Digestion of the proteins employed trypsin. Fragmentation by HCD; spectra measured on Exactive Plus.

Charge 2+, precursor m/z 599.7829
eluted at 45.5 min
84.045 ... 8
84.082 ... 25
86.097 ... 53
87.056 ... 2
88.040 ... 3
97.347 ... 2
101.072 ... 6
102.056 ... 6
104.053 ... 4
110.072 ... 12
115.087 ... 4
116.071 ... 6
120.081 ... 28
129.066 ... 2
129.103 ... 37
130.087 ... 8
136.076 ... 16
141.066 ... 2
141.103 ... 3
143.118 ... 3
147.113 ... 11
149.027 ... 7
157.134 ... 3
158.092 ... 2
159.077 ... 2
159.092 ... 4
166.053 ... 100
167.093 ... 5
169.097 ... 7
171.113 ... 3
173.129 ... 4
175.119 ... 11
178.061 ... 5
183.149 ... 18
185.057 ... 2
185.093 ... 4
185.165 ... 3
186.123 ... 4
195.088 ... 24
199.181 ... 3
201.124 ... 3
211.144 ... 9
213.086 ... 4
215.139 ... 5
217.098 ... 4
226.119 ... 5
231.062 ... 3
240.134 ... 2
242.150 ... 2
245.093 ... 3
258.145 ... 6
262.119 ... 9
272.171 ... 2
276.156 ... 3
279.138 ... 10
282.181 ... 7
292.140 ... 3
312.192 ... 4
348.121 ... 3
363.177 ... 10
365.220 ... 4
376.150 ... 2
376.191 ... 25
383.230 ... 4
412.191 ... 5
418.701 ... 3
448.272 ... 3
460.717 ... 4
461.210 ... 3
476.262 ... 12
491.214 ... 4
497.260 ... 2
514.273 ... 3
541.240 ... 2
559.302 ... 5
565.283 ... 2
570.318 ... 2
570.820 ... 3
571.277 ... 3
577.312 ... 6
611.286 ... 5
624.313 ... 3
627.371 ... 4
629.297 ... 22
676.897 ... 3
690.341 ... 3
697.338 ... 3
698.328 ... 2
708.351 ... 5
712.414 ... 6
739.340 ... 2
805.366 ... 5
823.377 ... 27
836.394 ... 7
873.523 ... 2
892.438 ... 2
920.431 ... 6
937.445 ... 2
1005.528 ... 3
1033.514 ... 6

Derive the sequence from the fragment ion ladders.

The precursor ion at m/z 599.7829 carries charge 2+, so its neutral mass is 1197.551 Da.

From the C-terminus, the y series, with water plus one proton (19.018) as its origin:
y1 166.053: +147.035 = M(+15.99)
y2 279.138: +113.085 = L/I
y3 376.191: +97.053 = P
y4 491.214: +115.023 = D
y? 836.394: +345.180 = a gap (residues unknown)
What remains between the final y ion and the whole peptide (MH+)? 362.16 = a gap (residues unknown)

b-ion ladder, read starting at the N-terminus, from a single proton (1.007):
b2 195.088: +194.081 = possibly G + H
b3 292.140: +97.052 = P
b4 363.177: +71.037 = A
b5 476.262: +113.085 = L/I
b6 577.312: +101.050 = T
b7 708.351: +131.039 = M
b8 823.377: +115.026 = D
b9 920.431: +97.054 = P
b10 1033.514: +113.083 = L/I
Step from the last b ion to MH+ less water: 147.03 = M(+15.99)

Partial sequence: <gap 194.081>PALTMDPLM(+15.99). Any L could be I.

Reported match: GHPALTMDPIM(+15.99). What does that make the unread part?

GH weighs 194.080, for the gap of 194.081.
Its calculated mass is 1197.552 Da, and the precursor gives 1197.551.

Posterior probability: 99%
Ions assigned:
| m/z | ion |
|---|---|
| 86.10 | immonium L/I |
| 88.04 | immonium D |
| 102.06 | y1-CH4SO+ |
| 104.05 | immonium M |
| 110.07 | immonium H |
| 141.10 | PA-CO internal |
| 166.05 | y1+ |
| 167.09 | a2+ |
| 169.10 | PA internal |
| 183.15 | PI-CO internal |
| 185.09 | DP-CO internal |
| 195.09 | b2+ |
| 211.14 | PI internal |
| 213.09 | DP internal |
| 215.14 | y2-CH4SO+ |
| 279.14 | y2+ |
| 282.18 | PAL internal |
| 292.14 | b3+ |
| 312.19 | y3-CH4SO+ |
| 348.12 | TMD internal |
| 363.18 | b4+ |
| 376.19 | y3+ |
| 383.23 | PALT internal |
| 412.19 | b8++ |
| 460.72 | b9++ |
| 461.21 | LTMD internal |
| 476.26 | b5+ |
| 491.21 | y4+ |
| 514.27 | PALTM internal |
| 559.30 | b6-H2O+ |
| 571.28 | y10++ |
| 577.31 | b6+ |
| 629.30 | PALTMD internal |
| 690.34 | b7-H2O+ |
| 708.35 | b7+ |
| 805.37 | b8-H2O+ |
| 823.38 | b8+ |
| 836.39 | y7+ |
| 892.44 | a9+ |
| 920.43 | b9+ |
| 1033.51 | b10+ |